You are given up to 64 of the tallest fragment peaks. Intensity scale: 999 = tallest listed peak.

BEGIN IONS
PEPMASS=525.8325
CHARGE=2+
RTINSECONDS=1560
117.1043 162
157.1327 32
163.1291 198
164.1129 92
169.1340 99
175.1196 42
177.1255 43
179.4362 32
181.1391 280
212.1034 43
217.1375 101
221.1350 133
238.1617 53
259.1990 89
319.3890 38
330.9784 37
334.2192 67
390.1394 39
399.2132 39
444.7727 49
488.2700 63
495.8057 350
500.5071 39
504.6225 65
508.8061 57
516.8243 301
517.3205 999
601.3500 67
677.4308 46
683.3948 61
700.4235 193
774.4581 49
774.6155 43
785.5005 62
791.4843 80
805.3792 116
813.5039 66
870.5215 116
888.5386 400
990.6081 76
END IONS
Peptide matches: {"R[Label:13C(6)]PNNLVIGR[Label:13C(6)]": "firm"}
Modified residues: a heavy SILAC label on R1 and a heavy SILAC label on R9
Molecular formula: C32[13C]12H79N17O12
Precursor mass error: +0.7 ppm
Intensity explained: 68%
Backbone bonds with an ion: 8 of 8
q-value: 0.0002
Source protein: Ribosome production factor 2 homolog (RPF2, Q9H7B2)
Protein positions: 99-107
Protein's organism: Homo sapiens
Neutral mass: 1049.650 Da
Marked peaks: 181.1391 = y1, 238.1617 = y2, 677.4308 = y6, 791.4843 = y7, 888.5386 = y8, 444.7727 = y8++, 488.2700 = b4, 601.3500 = b5, 700.4235 = b6, 813.5039 = b7, 870.5215 = b8, 163.1291 = y1-H2O, 164.1129 = y1-NH3, 221.1350 = y2-NH3, 334.2192 = y3-NH3, 774.4581 = y7-NH3, 683.3948 = b6-NH3, 516.8243 = precursor-H2O++, 517.3205 = precursor-NH3++, 212.1034 = int PN

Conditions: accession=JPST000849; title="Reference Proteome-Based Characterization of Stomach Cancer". Species sampled: Homo sapiens. The peptides come from proteins digested with trypsin. Instrument = Q Exactive; fragmentation = HCD.